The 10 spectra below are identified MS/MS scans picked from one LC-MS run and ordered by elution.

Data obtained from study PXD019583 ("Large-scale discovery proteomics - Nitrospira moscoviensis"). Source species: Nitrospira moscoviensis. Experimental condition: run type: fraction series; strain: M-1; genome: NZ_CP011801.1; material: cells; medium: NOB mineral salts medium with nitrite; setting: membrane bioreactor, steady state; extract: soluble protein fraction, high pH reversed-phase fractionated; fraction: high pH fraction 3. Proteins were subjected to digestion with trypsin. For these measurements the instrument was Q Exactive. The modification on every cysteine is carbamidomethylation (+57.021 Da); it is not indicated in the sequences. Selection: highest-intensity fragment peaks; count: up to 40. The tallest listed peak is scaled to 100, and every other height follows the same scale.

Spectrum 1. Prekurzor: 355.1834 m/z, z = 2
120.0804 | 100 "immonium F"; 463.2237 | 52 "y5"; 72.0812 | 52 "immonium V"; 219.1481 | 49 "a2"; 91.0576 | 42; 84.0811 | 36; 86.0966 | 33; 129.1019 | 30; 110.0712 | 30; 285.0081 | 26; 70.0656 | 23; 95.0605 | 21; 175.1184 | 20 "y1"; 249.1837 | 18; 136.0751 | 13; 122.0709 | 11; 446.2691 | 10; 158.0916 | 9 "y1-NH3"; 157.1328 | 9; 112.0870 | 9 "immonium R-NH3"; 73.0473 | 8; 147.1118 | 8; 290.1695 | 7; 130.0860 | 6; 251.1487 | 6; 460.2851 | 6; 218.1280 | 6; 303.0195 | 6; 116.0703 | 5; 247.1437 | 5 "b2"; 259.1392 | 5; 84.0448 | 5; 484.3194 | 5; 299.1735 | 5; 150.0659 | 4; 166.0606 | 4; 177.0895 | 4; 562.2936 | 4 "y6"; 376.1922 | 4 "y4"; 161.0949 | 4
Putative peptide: FVSGSGR (0.98)

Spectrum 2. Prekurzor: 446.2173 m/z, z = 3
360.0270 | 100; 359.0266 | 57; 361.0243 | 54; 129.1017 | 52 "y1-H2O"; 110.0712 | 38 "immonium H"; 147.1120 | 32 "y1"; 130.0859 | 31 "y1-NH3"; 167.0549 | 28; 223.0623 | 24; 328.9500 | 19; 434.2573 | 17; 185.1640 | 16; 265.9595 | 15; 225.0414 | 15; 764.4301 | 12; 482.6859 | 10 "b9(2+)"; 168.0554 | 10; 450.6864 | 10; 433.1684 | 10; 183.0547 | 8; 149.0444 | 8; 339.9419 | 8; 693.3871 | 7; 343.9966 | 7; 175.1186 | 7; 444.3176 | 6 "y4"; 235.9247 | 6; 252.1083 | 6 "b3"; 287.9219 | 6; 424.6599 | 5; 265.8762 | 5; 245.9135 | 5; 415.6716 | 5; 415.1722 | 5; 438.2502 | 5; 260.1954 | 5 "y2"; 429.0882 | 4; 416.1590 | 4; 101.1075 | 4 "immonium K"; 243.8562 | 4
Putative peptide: GGHM(+15.99)QNDHALLK (0.90)

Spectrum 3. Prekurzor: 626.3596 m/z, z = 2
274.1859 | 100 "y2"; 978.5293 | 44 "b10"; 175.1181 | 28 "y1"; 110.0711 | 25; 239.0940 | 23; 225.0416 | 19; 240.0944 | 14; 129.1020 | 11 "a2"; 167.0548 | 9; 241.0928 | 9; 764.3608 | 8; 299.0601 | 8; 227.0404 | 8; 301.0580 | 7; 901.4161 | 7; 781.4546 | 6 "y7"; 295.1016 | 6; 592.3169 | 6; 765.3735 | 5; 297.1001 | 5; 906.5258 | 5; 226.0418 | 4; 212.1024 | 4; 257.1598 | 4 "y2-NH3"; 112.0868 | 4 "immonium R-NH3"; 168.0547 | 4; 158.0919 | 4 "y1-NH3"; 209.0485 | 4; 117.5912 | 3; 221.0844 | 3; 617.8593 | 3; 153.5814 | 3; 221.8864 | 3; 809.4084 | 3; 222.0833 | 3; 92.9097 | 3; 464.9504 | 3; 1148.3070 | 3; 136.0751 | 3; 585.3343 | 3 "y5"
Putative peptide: VGGTRPVPVDVR (0.90)

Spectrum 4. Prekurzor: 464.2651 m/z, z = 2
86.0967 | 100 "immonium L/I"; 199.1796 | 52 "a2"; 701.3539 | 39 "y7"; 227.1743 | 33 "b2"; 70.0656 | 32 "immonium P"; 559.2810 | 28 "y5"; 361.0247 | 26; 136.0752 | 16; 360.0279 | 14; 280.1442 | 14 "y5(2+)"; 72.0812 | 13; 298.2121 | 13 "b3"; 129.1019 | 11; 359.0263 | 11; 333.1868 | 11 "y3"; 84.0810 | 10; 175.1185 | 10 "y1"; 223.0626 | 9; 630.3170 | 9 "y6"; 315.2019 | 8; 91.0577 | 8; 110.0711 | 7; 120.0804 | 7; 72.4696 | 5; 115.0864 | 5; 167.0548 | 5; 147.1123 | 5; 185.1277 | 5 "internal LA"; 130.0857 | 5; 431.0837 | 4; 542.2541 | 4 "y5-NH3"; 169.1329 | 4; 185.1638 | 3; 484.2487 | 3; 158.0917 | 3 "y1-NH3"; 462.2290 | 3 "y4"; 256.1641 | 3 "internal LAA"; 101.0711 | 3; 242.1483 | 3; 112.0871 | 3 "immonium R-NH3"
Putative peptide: LLAAPETGR (0.99)

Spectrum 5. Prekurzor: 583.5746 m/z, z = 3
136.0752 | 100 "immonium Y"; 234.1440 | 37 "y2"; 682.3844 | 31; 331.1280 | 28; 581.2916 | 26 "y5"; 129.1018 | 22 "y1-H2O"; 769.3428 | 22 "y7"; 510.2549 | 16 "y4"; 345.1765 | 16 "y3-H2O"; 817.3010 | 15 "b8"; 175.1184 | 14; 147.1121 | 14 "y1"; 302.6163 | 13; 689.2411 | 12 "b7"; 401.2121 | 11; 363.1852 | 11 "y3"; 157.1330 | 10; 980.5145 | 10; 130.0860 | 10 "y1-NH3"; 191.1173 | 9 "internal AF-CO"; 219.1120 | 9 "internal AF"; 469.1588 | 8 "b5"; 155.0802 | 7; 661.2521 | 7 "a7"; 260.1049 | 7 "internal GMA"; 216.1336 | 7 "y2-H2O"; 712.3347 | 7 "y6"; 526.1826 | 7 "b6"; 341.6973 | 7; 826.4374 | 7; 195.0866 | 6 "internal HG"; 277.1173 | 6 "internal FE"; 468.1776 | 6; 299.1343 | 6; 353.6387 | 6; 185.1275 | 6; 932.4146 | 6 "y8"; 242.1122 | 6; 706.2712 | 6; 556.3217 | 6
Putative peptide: GGGCHGYQYGMAFESK (0.99)

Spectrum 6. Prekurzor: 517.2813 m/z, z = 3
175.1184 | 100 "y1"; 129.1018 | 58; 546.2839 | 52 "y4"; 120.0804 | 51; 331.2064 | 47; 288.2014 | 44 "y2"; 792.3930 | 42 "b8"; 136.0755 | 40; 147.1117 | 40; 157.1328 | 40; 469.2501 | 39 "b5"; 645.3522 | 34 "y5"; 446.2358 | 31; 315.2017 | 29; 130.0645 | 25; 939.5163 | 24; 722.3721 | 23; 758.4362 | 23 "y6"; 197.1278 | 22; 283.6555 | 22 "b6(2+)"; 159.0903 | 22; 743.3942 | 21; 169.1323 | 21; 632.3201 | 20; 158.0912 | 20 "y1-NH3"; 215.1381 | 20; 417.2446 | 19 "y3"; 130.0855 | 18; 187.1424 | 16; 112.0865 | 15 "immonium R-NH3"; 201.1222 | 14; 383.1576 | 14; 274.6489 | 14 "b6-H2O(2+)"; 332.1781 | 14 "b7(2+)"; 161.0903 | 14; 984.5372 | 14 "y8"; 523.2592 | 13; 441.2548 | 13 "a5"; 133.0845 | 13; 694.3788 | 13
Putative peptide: GGRPTPPELVEEIR (0.99)

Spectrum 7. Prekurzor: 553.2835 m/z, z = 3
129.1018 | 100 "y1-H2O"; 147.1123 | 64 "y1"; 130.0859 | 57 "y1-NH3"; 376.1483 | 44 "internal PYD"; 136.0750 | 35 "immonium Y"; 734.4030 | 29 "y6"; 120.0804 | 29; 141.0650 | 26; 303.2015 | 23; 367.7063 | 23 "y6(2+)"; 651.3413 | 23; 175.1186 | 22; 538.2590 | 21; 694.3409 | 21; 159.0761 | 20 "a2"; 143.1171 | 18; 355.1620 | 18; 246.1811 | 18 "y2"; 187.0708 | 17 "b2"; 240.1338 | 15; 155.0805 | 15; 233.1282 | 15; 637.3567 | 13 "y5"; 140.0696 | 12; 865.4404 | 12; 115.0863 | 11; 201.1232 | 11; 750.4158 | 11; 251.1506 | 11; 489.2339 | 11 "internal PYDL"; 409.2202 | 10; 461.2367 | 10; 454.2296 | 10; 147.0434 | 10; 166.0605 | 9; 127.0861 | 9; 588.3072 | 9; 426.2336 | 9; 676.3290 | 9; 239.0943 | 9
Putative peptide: ADVIHSTEAPYDLVK (0.90)

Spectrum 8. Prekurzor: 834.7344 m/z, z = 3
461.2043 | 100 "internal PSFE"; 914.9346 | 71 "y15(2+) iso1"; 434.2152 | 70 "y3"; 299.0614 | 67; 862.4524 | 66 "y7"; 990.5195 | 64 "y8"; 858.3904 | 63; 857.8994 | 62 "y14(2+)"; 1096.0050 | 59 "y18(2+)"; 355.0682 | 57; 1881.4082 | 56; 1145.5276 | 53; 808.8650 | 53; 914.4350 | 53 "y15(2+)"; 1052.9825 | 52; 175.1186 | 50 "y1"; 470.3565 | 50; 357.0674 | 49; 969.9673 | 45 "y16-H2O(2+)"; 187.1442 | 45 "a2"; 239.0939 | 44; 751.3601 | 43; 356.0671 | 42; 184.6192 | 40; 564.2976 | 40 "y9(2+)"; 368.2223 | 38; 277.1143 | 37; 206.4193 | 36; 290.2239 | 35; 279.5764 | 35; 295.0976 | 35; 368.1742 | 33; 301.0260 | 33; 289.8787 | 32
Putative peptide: LTPSFEIVDDEEHQSNKVVCR (0.90)

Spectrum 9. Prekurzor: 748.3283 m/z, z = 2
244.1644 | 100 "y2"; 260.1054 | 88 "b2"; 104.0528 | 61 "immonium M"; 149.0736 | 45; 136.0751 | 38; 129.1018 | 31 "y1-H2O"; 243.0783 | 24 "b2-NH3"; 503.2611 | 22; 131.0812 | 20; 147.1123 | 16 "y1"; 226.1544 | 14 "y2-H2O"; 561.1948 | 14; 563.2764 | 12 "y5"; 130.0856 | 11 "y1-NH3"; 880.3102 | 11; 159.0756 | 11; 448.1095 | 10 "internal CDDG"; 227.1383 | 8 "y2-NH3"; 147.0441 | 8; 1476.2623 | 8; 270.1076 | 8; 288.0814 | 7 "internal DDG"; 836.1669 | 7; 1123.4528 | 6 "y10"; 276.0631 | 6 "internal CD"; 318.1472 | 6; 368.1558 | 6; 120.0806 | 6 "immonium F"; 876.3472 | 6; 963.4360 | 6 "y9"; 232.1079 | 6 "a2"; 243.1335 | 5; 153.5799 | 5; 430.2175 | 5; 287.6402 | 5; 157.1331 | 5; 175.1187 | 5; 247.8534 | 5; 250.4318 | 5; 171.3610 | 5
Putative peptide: MQICDDGIGFDPK (0.99)

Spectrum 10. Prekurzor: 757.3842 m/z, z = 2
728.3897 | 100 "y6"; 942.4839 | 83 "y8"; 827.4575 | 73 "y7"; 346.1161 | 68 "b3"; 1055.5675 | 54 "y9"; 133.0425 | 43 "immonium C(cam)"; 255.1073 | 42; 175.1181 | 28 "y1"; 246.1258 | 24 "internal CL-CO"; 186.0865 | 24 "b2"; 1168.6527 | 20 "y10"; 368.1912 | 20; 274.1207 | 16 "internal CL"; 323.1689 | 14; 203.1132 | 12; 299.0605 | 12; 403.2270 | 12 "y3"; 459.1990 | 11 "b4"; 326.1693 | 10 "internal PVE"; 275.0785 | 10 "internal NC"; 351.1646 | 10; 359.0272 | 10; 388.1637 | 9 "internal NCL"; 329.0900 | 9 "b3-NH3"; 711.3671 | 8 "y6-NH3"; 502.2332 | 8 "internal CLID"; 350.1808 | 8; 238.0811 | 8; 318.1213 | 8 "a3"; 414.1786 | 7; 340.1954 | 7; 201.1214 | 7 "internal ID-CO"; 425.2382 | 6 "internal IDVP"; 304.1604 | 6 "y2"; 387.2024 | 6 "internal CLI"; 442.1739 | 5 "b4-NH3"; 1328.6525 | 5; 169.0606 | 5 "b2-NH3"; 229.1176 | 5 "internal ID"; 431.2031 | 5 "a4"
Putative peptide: ANCLIDVPVEVER (0.99)